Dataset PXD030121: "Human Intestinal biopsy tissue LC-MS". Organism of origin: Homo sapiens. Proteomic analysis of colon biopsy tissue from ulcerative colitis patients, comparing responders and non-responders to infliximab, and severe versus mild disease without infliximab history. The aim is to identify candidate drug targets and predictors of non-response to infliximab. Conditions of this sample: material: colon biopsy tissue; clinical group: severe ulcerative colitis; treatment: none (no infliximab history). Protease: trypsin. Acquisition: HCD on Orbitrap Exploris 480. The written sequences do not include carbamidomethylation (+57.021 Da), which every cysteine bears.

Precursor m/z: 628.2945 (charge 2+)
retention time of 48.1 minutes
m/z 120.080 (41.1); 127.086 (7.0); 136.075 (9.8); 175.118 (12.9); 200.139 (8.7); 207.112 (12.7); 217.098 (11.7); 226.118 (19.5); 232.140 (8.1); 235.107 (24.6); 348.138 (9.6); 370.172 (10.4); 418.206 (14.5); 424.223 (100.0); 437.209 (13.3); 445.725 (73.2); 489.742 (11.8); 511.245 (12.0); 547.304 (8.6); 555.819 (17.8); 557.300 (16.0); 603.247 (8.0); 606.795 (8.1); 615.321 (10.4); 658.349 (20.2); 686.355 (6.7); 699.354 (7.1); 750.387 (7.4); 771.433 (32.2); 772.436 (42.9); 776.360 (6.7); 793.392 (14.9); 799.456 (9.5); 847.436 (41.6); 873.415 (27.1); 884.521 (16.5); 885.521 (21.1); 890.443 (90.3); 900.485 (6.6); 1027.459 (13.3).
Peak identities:
| m/z | ion |
|---|---|
| 175.118 | y1 +R |
| 232.140 | y2 +G |
| 418.206 | y4 +GE |
| 793.392 | y7 +GFK(carb) |
| 890.443 | y8 +P |
| 445.725 | y8(2+) |
| 511.245 | y9(2+) +M |
| 235.107 | b2 +FS |
| 776.360 | y7-NH3 |
| 873.415 | y8-NH3 |
| 437.209 | y8-NH3(2+) |
| 217.098 | b2-H2O |
| 348.138 | b3-H2O |
| 207.112 | a2 |
| 120.080 | imm(F) |
Top hit: FSMPGFK(carb)GEGR
Match confidence: 0.85
Formula: C55H82N16O16S | Theoretical neutral mass: 1254.5815 Da | Matched intensity: 45% | Backbone bonds with an ion: 6 of 10 | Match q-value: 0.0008 | Source protein: Neuroblast differentiation-associated protein AHNAK (AHNAK, Q09666) | Location: 1262-1272 | Organism: Homo sapiens | Observed mass: 1254.574 Da | Stretches of unproven order: F1-S2, G5-K7, G8-E9